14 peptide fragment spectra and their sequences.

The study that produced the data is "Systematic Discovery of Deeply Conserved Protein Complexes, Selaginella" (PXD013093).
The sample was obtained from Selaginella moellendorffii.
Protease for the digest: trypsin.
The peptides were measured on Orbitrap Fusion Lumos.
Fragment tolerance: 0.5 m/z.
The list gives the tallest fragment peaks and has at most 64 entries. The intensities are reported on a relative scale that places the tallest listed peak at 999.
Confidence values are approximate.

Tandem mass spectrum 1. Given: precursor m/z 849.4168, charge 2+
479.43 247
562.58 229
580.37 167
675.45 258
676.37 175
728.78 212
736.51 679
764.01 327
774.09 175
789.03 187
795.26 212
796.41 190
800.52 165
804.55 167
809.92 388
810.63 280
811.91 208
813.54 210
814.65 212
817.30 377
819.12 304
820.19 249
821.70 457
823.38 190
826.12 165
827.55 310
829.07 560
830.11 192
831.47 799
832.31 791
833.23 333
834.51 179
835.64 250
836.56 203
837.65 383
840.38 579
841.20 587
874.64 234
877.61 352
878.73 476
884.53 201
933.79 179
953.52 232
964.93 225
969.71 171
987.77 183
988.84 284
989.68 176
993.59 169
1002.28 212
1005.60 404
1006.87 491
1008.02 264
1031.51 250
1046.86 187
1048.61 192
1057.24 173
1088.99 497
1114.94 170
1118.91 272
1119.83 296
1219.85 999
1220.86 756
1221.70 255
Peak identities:
m/z 877.61: y9
m/z 1005.60: y10
m/z 1118.91: y11
m/z 1219.85: y12
m/z 728.78: y14²⁺
m/z 479.43: b4
m/z 580.37: b5
m/z 821.70: b7
m/z 878.73: b8
m/z 562.58: b5-H2O
m/z 675.45: b6-H2O
m/z 804.55: b7-NH3
m/z 840.38: precursor-H2O²⁺
m/z 1220.86: y12 iso1
Interpretation: (pyro)-QMHVTLQGSVEAAESK
Conf.: high, 90%
Modifications: cyclisation to pyroglutamate on the N-terminus; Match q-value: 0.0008; Order taken from the database: Q1-M2, H3-V4, S9-K16

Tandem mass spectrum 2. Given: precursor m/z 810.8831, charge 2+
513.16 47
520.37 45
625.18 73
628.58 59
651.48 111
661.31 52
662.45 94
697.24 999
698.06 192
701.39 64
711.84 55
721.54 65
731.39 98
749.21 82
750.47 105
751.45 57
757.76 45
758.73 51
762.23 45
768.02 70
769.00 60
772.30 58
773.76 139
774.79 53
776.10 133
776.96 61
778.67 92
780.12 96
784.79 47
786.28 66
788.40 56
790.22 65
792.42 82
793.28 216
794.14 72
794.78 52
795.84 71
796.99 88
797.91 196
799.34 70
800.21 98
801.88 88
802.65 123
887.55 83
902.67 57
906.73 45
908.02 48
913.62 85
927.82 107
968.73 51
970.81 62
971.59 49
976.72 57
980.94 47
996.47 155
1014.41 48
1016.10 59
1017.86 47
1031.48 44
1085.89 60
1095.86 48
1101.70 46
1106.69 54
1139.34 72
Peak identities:
m/z 520.37: y4
m/z 651.48: y5
m/z 750.47: y6
m/z 996.47: y8
m/z 697.24: y12²⁺
m/z 1101.70: b10
m/z 801.88: precursor-H2O²⁺
m/z 751.45: y6 iso1
Interpretation: EVPAEVFVVMDDDR
Conf.: very high, 99%
Modifications: none; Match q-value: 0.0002; Order taken from the database: E1-V2, P3-V6, F7-V8, D11-R14

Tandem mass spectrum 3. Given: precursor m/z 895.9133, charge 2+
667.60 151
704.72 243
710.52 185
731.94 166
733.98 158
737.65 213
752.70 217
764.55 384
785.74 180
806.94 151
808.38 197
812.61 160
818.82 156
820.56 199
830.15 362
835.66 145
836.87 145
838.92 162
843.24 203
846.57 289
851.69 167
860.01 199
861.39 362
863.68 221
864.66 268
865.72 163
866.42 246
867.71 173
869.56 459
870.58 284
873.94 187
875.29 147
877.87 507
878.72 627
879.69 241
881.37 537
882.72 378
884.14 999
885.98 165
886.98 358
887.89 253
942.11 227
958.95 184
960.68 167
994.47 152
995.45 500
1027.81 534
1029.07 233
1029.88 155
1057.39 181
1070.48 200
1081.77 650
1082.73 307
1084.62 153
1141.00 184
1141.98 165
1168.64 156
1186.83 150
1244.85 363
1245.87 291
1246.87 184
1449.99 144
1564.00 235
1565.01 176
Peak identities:
m/z 752.70: y6
m/z 881.37: y7
m/z 1081.77: y9
m/z 1244.85: y10
m/z 1564.00: y13
m/z 710.52: b6
m/z 1168.64: b10
m/z 886.98: precursor-H2O²⁺
m/z 1082.73: y9 iso1
m/z 1245.87: y10 iso1
m/z 1565.01: y13 iso1
Interpretation: NLDGFYSLEEDM(ox)LTK
Conf.: very high, 99%
Modifications: oxidation on M12; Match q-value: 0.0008; Order taken from the database: N1-L2, D3-F5, S7-L8, D11-K15

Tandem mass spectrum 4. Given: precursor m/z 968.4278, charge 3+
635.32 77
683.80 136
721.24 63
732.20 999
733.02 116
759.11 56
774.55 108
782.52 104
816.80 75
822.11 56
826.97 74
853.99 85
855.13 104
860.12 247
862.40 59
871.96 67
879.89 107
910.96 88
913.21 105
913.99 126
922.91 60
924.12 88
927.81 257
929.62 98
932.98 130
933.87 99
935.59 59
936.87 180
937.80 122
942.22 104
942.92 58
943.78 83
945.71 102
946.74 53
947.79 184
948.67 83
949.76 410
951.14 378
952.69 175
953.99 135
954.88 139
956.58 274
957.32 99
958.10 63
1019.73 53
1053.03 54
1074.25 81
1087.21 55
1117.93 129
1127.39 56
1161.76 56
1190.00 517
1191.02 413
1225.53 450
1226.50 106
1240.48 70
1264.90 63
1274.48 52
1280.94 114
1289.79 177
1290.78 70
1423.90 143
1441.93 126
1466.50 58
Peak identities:
m/z 732.20: y13²⁺
m/z 782.52: y14²⁺
m/z 1074.25: y19²⁺
m/z 1117.93: y20²⁺
m/z 774.55: y21³⁺
m/z 1190.00: y22²⁺
m/z 1225.53: y23²⁺
m/z 721.24: b13²⁺
m/z 1053.03: b19²⁺
Interpretation: YYQAGSSEM(ox)YGSTPPPQDEATAFHPR
Conf.: high, 90%
Modifications: oxidation on M9; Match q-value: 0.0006; Order taken from the database: Y1-Q3, E8-S12, P14-E19, A20-R26

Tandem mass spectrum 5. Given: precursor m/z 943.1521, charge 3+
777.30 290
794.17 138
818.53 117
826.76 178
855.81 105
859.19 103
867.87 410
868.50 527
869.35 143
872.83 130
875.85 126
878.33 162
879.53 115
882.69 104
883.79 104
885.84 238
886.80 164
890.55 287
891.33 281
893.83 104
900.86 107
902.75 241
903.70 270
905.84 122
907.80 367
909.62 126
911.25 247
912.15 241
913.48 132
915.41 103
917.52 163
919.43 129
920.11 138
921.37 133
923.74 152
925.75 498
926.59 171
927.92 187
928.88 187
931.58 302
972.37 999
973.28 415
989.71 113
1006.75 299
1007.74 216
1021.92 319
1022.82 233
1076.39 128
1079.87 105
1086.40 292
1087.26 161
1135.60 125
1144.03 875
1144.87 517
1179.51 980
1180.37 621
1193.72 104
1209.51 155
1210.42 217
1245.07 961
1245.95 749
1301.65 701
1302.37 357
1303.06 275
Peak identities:
m/z 972.37: y16²⁺
m/z 1021.92: y17²⁺
m/z 1144.03: y19²⁺
m/z 1179.51: y20²⁺
m/z 1245.07: y21²⁺
m/z 867.87: y22³⁺
m/z 826.76: y14²⁺ or b14²⁺
m/z 890.55: y15²⁺ or b15²⁺
Interpretation: LLLMADEVYQVNVYQDERPFVSAK
Conf.: high, 90%
Modifications: none; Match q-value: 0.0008; Order taken from the database: D6-E7, Y9-K24

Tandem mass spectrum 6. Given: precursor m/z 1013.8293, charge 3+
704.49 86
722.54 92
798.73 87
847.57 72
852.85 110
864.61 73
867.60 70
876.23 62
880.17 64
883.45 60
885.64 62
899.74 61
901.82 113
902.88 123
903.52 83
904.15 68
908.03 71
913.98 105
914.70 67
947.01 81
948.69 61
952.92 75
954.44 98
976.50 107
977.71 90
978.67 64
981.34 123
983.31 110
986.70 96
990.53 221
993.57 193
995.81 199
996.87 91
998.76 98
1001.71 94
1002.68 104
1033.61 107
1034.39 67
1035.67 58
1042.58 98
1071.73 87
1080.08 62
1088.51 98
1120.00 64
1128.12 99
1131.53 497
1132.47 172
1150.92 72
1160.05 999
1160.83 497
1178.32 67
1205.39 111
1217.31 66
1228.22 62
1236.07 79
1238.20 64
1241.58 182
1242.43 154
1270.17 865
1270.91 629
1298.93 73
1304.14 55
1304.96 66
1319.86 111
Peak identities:
m/z 852.85: y15²⁺
m/z 976.50: y17²⁺
m/z 1131.53: y20²⁺
m/z 1160.05: y21²⁺
m/z 1241.58: y22²⁺
m/z 1088.51: b10
m/z 902.88: b16²⁺ or y16²⁺
Interpretation: WDTVGYGPVLM(ox)TPSFHPGQYASVVTWK
Conf.: high, 90%
Modifications: oxidation on M11; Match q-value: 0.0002; Order taken from the database: W1-G5, P8-L10, M11-T12, P13-K27

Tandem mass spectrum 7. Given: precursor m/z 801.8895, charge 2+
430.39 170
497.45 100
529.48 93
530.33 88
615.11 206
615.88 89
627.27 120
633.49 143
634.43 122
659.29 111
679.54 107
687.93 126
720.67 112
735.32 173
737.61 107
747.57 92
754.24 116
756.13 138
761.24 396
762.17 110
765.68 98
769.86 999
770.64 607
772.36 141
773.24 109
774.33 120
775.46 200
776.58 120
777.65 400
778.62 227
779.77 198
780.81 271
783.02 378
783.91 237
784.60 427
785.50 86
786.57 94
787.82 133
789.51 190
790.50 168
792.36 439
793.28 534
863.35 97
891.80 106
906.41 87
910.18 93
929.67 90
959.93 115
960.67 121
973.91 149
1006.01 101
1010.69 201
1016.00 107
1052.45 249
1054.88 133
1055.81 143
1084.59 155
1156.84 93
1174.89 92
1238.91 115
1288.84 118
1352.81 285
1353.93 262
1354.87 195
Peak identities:
m/z 735.32: y6
m/z 863.35: y7
m/z 1010.69: y8
m/z 1238.91: y10
m/z 1352.81: y11
m/z 793.28: precursor-H2O²⁺
m/z 1353.93: y11 iso1
Interpretation: HLNLDFQM(ox)LENGR
Conf.: high, 90%
Modifications: oxidation on M8; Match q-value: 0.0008; Order taken from the database: H1-L2, L4-D5, M8-R13

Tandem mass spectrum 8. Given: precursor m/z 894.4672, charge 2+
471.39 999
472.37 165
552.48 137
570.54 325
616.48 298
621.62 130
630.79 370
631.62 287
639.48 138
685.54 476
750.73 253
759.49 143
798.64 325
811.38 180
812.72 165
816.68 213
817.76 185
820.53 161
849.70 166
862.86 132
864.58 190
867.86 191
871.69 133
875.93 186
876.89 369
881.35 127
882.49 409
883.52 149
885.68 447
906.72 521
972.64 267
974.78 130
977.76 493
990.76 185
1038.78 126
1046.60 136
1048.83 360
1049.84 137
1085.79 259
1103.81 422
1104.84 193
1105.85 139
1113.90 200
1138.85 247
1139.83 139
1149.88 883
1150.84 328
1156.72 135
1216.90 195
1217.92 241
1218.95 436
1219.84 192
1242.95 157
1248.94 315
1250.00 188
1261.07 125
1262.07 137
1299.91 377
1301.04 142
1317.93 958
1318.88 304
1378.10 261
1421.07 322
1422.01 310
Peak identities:
m/z 750.73: y6
m/z 849.70: y7
m/z 906.72: y8
m/z 977.76: y9
m/z 1048.83: y10
m/z 1149.88: y11
m/z 1248.94: y12
m/z 639.48: b8
m/z 1038.78: b13
m/z 864.58: b11-H2O
m/z 885.68: precursor-H2O²⁺
m/z 1049.84: y10 iso1
m/z 1150.84: y11 iso1
m/z 1250.00: y12 iso1
Interpretation: GPGAGAEVTAAGVFSDILR
Conf.: very high, 99%
Modifications: none; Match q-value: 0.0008; Order taken from the database: G1-E7, F14-R19

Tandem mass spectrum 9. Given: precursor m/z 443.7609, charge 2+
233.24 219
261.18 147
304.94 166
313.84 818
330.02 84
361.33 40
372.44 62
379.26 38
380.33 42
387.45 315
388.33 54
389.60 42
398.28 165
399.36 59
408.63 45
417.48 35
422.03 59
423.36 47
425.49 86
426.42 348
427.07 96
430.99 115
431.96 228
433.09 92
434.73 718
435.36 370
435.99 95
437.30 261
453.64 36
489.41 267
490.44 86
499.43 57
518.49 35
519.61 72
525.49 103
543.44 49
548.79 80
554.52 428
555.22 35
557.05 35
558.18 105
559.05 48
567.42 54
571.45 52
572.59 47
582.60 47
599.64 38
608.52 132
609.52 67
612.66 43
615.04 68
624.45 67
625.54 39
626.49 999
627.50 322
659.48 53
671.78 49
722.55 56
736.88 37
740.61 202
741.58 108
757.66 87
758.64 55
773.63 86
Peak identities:
m/z 388.33: y3
m/z 489.41: y4
m/z 626.49: y5
m/z 313.84: y5²⁺
m/z 773.63: y6
m/z 387.45: y6²⁺
m/z 261.18: b2
m/z 398.28: b3
m/z 499.43: b4
m/z 740.61: b6
m/z 380.33: b3-H2O
m/z 722.55: b6-H2O
m/z 233.24: a2
m/z 434.73: precursor-H2O²⁺
m/z 399.36: b3 iso1
m/z 490.44: y4 iso1
m/z 627.50: y5 iso1
m/z 741.58: b6 iso1
Interpretation: LFHTLQK
Conf.: very high, 99%
Modifications: none; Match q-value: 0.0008; Order taken from the database: L5-Q6

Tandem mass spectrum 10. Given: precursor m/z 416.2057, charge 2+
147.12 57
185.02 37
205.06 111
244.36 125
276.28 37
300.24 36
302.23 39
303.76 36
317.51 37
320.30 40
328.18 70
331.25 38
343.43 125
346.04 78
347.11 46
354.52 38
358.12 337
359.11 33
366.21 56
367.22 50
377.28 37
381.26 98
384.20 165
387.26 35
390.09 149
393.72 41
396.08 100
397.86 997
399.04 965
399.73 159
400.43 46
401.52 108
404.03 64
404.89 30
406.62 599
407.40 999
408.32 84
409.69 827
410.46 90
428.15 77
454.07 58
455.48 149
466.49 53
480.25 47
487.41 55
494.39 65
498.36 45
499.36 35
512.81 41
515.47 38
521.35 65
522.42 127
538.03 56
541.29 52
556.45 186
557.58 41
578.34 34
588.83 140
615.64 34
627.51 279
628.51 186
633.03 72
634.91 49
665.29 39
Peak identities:
m/z 147.12: y1
m/z 244.36: y2
m/z 358.12: y3
m/z 455.48: y4
m/z 556.45: y5
m/z 627.51: y6
m/z 205.06: b2
m/z 276.28: b3
m/z 377.28: b4
m/z 407.40: precursor-H2O²⁺
m/z 359.11: y3 iso1
m/z 557.58: y5 iso1
Interpretation: GM(ox)ATPNPK
Conf.: very high, 99%
Modifications: oxidation on M2; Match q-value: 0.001; Order taken from the database: G1-M2

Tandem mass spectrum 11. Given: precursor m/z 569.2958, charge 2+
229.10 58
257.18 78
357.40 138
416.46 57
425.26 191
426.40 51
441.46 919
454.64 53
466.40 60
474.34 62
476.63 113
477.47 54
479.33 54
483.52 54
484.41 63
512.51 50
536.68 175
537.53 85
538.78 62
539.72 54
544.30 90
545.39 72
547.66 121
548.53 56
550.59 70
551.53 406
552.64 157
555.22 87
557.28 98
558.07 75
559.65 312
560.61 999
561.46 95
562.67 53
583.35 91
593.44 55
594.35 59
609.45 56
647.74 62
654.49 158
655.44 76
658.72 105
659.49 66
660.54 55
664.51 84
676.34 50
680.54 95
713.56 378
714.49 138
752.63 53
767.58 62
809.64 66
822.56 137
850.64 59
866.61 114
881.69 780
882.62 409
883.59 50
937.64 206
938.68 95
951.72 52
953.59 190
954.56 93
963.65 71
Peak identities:
m/z 474.34: y4
m/z 713.56: y7
m/z 357.40: y7²⁺
m/z 881.69: y9
m/z 441.46: y9²⁺
m/z 512.51: y11²⁺
m/z 257.18: b4
m/z 425.26: b6
m/z 593.44: b8
m/z 664.51: b9
m/z 963.65: b12
m/z 767.58: y8-NH3
m/z 560.61: precursor-H2O²⁺
m/z 426.40: b6 iso1
m/z 714.49: y7 iso1
m/z 882.62: y9 iso1
Interpretation: GGAAPAPAAPAMR
Conf.: very high, 99%
Modifications: none; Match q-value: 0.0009; Order taken from the database: P5-A6, P7-A8, P10-M12

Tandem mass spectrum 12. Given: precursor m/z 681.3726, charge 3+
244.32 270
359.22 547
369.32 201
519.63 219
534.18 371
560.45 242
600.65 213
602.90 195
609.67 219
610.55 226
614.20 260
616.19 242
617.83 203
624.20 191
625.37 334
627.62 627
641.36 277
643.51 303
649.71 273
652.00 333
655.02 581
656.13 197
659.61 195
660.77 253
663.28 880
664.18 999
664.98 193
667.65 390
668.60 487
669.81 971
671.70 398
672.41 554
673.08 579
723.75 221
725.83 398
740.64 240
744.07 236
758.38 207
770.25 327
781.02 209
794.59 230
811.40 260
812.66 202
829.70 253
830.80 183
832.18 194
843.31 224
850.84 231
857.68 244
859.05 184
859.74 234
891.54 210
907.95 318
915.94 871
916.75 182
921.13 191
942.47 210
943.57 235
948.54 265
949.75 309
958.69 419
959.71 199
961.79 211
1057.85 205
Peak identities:
m/z 244.32: y2
m/z 359.22: y3
m/z 600.65: y5
m/z 829.70: y7
m/z 958.69: y8
m/z 1057.85: y9
m/z 652.00: y12²⁺
m/z 758.38: y14²⁺
m/z 859.05: y16²⁺
m/z 915.94: y17²⁺
m/z 627.62: b6
m/z 740.64: b7
m/z 948.54: b18²⁺
m/z 534.18: b11-H2O²⁺
m/z 959.71: y8 iso1
Interpretation: VLLTTVIASSVENDLQDPK
Conf.: very high, 99%
Modifications: none; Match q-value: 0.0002; Order taken from the database: V1-L2, A8-S10, N13-D14, L15-Q16

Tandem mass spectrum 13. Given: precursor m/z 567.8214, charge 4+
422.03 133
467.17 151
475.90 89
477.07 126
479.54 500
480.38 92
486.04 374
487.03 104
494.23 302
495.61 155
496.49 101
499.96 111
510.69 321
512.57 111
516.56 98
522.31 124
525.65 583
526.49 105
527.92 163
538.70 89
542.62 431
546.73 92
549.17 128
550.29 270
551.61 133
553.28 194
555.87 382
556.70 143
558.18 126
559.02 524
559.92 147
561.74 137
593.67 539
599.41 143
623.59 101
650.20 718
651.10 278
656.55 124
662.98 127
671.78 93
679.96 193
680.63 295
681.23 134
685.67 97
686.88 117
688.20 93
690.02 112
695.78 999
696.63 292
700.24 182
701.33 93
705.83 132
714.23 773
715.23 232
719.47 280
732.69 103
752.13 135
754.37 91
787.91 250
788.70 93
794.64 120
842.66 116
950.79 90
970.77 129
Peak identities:
m/z 559.02: y5
m/z 688.20: y6
m/z 479.54: y8²⁺
m/z 593.67: y10²⁺
m/z 650.20: y11²⁺
m/z 714.23: y12²⁺
m/z 525.65: y13³⁺
m/z 695.78: y18³⁺
m/z 486.04: b9²⁺
m/z 542.62: b10²⁺
m/z 656.55: b12²⁺
m/z 559.92: y5 iso1
Interpretation: LAVKDPAFQILDIREPSDIK
Conf.: high, 90%
Modifications: none; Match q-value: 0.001; Order taken from the database: L1-A2, V3-A7, L11-D12, I13-R14, P16-K20

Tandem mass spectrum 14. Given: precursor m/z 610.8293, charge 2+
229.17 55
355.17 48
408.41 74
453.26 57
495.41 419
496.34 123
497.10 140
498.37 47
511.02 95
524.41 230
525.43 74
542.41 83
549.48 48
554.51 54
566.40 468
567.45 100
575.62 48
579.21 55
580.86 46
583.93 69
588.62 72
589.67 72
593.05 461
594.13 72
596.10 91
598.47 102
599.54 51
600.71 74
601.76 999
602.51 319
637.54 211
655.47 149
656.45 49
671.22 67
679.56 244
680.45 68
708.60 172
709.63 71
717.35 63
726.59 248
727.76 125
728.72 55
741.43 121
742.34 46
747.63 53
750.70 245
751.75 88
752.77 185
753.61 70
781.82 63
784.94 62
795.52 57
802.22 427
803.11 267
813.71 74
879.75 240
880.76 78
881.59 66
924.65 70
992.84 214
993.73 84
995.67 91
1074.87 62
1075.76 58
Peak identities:
m/z 408.41: y3
m/z 495.41: y4
m/z 566.40: y5
m/z 679.56: y6
m/z 750.70: y7
m/z 879.75: y8
m/z 992.84: y9
m/z 497.10: y9²⁺
m/z 229.17: b2
m/z 542.41: b5
m/z 655.47: b6
m/z 726.59: b7
m/z 813.71: b8
m/z 549.48: y5-NH3
m/z 453.26: b4-H2O
m/z 524.41: b5-H2O
m/z 637.54: b6-H2O
m/z 708.60: b7-H2O
m/z 795.52: b8-H2O
m/z 601.76: precursor-H2O²⁺
m/z 496.34: y4 iso1
m/z 525.43: b5-H2O iso1
m/z 567.45: y5 iso1
m/z 656.45: b6 iso1
m/z 680.45: y6 iso1
m/z 709.63: b7-H2O iso1
m/z 727.76: b7 iso1
m/z 751.75: y7 iso1
m/z 880.76: y8 iso1
m/z 993.73: y9 iso1
Interpretation: EVIEALASFNK
Conf.: very high, 99%
Modifications: none; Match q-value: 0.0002; Order taken from the database: E1-V2, F9-K11